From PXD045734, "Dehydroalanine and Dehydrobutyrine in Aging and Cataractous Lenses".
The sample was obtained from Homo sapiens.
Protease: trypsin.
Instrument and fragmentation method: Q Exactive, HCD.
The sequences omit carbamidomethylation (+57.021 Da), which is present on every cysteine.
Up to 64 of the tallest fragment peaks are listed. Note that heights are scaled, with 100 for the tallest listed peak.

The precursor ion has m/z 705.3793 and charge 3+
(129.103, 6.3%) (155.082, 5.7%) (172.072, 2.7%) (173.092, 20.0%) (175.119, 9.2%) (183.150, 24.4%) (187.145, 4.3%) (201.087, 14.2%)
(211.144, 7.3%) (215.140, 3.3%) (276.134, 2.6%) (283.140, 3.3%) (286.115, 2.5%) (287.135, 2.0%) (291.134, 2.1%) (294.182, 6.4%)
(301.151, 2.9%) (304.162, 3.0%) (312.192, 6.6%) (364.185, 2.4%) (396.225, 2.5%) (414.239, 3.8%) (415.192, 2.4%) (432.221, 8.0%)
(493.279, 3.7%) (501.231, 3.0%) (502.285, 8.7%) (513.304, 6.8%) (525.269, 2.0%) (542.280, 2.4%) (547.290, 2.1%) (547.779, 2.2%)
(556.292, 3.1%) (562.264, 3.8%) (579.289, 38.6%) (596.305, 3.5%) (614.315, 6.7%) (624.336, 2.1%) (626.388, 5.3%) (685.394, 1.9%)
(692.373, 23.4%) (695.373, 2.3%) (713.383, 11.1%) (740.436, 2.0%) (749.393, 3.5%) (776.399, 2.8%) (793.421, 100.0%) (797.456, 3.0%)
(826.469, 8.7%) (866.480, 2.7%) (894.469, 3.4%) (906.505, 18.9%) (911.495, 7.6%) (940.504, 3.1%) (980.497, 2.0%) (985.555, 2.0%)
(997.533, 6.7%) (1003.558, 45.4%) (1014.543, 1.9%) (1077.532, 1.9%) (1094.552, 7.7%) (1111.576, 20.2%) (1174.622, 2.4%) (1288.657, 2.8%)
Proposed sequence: AEN[Deamidated]GKLVINGNPITIFQER
Certainty: 95%
Mods: deamidation on N3
Intensity explained: 87%
Bond coverage: 15 of 18
Protein: Glyceraldehyde-3-phosphate dehydrogenase (GAPDH, P04406)
Organism: Homo sapiens
Fragment ions: y1 = 175.119, y2 = 304.162, y3 = 432.221, y4 = 579.289, y5 = 692.373, y6 = 793.421, y7 = 906.505, y8 = 1003.558, y8++ = 502.285, y10 = 1174.622, y11 = 1288.657, b2 = 201.087, b5 = 501.231, b6 = 614.315, b7 = 713.383, b8 = 826.469, b9 = 940.504, b10 = 997.533, b11 = 1111.576, b11++ = 556.292, y2-NH3 = 287.135, y3-NH3 = 415.192, y4-NH3 = 562.264, y6-NH3 = 776.399, y8-H2O = 985.555, y8-H2O++ = 493.279, b6-H2O = 596.305, b7-H2O = 695.373, b10-NH3 = 980.497, b11-NH3 = 1094.552, b11-H2O++ = 547.290, b11-NH3++ = 547.779, a2 = 173.092, a7 = 685.394, int(NG) = 172.072, int(PI-CO) = 183.150, int(IT-CO) = 187.145, int(PI) = 211.144, int(IT) = 215.140, int(FQ) = 276.134, int(NGN) = 286.115, int(PIT-H2O) = 294.182, int(N[Deamidated]GK) = 301.151, int(PIT) = 312.192, int(N[Deamidated]GKL) = 414.239